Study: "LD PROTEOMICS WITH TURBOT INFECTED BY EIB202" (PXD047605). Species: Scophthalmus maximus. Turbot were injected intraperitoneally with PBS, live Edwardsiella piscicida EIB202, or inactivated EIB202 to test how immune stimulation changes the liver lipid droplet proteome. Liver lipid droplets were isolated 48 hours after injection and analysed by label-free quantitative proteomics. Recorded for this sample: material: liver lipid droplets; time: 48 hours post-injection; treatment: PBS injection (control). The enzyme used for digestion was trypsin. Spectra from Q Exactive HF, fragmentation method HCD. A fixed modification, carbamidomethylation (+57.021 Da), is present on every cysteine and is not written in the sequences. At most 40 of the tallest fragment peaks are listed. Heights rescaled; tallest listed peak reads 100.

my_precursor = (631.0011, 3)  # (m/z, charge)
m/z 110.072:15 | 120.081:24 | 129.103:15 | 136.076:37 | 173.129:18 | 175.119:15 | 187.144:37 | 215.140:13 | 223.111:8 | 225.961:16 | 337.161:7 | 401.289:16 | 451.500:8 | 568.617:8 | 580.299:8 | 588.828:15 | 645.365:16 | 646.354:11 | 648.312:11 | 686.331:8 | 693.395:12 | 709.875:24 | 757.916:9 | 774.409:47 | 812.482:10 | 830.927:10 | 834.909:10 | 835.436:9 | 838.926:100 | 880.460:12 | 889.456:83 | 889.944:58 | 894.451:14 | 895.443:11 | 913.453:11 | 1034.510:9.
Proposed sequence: LTEEELIDREFDLLR
ID confidence: 99%
Chemical formula: C83H135N21O29
Calculated mass: 1889.9735 Da
Cleavages seen: 7 of 14
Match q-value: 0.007
Order not fixed by the main ion series: I7-D12
Annotated peaks:
- immonium F, 120.081
- y1, 175.119
- a2, 187.144
- b2, 215.140
- y3, 401.289
- y9++, 588.828
- y10++, 645.365
- y5-NH3, 646.354
- y12++, 774.409
- y13++, 838.926
- y14-H2O++, 880.460
- y14++, 889.456